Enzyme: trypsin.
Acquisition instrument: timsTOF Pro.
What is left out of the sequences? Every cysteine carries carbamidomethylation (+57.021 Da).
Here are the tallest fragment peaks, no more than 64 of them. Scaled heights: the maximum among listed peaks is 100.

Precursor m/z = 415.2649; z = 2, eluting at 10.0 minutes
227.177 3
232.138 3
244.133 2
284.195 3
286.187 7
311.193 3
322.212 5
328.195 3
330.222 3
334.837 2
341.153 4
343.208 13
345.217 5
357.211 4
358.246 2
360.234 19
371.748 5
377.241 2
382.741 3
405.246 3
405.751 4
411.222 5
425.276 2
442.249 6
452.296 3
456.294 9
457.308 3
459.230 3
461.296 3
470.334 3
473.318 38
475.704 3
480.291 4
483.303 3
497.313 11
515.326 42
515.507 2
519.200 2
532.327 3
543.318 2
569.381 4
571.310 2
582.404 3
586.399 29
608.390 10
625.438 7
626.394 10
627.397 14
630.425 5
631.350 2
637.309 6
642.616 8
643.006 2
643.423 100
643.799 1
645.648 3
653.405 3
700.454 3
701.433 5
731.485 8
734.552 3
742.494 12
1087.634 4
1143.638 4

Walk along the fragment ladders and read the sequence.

Precursor m/z = 415.2649, charge = 2+, neutral mass = 828.515 Da.

Start at 19.018 (water plus a proton) and follow the y series from the C-terminus:
y ion 360.234: +341.216 = a stretch that the mass alone does not identify
y ion 473.318: +113.084 = L/I
y ion 586.399: +113.081 = L/I
y ion 643.423: +57.024 = G
y ion 742.494: +99.071 = V
MH+ minus the last y ion: 87.03 = S

The b series goes from the N-terminus, and its starting value is a proton (1.007):
b ion 244.133: +243.126 = a gap consistent with D + K, or R + S
b ion 357.211: +113.078 = L/I

That gives SVGLL[341.216]; these steps do not settle the rest. Each L may be isoleucine.

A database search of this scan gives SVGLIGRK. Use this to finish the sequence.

The gap of 341.216 is GRK, calculated 341.218.
Whole peptide: calculated 828.518 Da, measured 828.515.

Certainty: confident, 99%
Fragment matches: b3 at 244.133 | internal-GLI at 284.195 | y2-NH3 at 286.187 | y6^2+ at 322.212 | y3-NH3 at 343.208 | b4 at 357.211 | y3 at 360.234 | y7^2+ at 371.748 | y4-NH3 at 456.294 | y4 at 473.318 | y5-NH3 at 569.381 | y5 at 586.399 | y6-NH3 at 626.394 | y6 at 643.423 | y7 at 742.494